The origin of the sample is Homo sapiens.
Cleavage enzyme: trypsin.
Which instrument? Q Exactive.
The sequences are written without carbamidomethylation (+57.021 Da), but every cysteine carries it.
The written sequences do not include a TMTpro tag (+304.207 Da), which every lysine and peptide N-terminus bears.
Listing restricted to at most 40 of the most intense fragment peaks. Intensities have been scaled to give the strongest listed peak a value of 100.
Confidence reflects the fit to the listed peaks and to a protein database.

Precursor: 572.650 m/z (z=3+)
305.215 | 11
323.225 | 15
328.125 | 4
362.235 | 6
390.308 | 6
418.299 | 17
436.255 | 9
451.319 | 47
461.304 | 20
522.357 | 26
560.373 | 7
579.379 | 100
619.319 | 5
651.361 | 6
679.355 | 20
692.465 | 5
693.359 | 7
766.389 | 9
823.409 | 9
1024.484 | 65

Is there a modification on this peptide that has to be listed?
Modifications to report: none.

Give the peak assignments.
305.215 = whole tag | 436.255 = b1 | 451.319 = y1 | 522.357 = y2 | 579.379 = y3 | 651.361 = a3 | 679.355 = b3 | 692.465 = y4 | 766.389 = b4 | 823.409 = b5 | 1024.484 = b8

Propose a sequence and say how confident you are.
{"MGWSGSGGLGAK": "firm"}

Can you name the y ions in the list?
y1, y2, y3 and y4.